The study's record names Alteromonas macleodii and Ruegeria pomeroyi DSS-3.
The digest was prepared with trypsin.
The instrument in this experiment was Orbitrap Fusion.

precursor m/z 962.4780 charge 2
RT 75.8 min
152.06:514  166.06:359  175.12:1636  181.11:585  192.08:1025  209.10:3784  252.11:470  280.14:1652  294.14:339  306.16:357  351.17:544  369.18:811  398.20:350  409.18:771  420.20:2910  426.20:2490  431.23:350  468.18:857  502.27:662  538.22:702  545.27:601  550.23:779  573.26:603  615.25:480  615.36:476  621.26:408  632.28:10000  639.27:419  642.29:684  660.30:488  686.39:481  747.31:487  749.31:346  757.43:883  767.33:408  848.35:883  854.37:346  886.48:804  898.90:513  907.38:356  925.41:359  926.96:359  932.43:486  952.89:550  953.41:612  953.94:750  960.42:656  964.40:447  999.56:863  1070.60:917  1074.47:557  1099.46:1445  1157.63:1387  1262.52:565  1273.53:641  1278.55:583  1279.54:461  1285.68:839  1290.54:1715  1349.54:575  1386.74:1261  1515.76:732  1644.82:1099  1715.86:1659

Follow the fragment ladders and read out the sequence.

Precursor (2+) at m/z 962.4780: neutral mass 1922.941 Da.

Here is the y series, read from the C-terminus and starting from water plus a proton (19.018):
y1 175.12: +156.10 = R
y3 431.23: +256.11 = a gap consistent with Q + Q
y4 502.27: +71.04 = A
y5 615.36: +113.09 = L/I
y6 686.39: +71.03 = A
y7 757.43: +71.04 = A
y8 886.48: +129.05 = E
y9 999.56: +113.08 = L/I
y10 1070.60: +71.04 = A
y11 1157.63: +87.03 = S
y12 1285.68: +128.05 = Q
y13 1386.74: +101.06 = T
y14 1515.76: +129.02 = E
y15 1644.82: +129.06 = E
y16 1715.86: +71.04 = A
Gap between the last y ion and the whole peptide (MH+): 208.09 = perhaps A + H (order unknown)

b series, N-terminal residue first, counted from a proton (1.007):
b2 209.10: +208.09 = perhaps A + H (order unknown)
b3 280.14: +71.04 = A
b4 409.18: +129.04 = E
b5 538.22: +129.04 = E
b6 639.27: +101.05 = T
b7 767.33: +128.06 = Q
b8 854.37: +87.04 = S
b9 925.41: +71.04 = A

Reading, N- to C-terminus: {208.09}AEETQSALEAALA{256.11}R (unresolved stretches are given as masses). Read L as L or I.

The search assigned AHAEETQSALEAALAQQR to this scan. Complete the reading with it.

- AH: calculated 208.096, observed 208.09
- QQ: calculated 256.117, observed 256.11
The whole peptide comes to 1922.945 Da, against 1922.941 measured.

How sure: firm
Labelled peaks:
175.12 → y1
431.23 → y3
502.27 → y4
615.36 → y5
686.39 → y6
757.43 → y7
886.48 → y8
999.56 → y9
1070.60 → y10
1157.63 → y11
1285.68 → y12
1386.74 → y13
1515.76 → y14
1644.82 → y15
1715.86 → y16
926.96 → y17++
209.10 → b2
280.14 → b3
409.18 → b4
538.22 → b5
639.27 → b6
767.33 → b7
854.37 → b8
925.41 → b9
621.26 → b6-H2O
749.31 → b7-H2O
907.38 → b9-H2O
181.11 → a2